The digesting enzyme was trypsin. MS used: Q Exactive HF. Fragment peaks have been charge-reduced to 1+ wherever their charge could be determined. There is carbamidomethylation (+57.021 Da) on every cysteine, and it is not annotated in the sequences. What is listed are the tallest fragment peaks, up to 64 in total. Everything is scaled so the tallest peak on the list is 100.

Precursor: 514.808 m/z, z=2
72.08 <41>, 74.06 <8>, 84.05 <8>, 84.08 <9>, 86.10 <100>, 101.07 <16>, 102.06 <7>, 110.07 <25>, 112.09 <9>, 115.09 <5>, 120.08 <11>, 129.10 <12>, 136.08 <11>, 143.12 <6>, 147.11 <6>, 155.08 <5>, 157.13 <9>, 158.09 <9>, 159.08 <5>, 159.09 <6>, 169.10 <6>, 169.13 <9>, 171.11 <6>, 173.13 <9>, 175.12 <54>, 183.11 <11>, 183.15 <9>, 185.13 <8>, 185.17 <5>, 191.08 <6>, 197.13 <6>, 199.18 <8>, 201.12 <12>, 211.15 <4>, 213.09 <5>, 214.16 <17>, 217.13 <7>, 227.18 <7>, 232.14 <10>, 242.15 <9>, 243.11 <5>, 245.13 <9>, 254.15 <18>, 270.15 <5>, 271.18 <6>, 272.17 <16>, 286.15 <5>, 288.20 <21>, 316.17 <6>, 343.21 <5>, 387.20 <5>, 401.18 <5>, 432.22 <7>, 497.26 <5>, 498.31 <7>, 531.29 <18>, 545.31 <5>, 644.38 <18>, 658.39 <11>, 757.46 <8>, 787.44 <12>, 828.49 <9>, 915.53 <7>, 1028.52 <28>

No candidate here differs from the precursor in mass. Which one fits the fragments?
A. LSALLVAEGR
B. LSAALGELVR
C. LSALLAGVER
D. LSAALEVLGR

Best fit: A

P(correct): 99%
Assignments:
175.12 → y1
232.14 → y2
432.22 → y4
531.29 → y5
644.38 → y6
757.46 → y7
828.49 → y8
915.53 → y9
201.12 → b2
158.09 → y1-NH3
183.11 → b2-H2O
254.15 → b3-H2O
173.13 → a2
143.12 → VA-CO internal
157.13 → AL-CO internal
159.08 → SA internal
171.11 → VA internal
185.13 → AL internal
199.18 → LL-CO internal
227.18 → LL internal
72.08 → V immonium
84.05 → E-H2O immonium
86.10 → L/I immonium
102.06 → E immonium
112.09 → R-NH3 immonium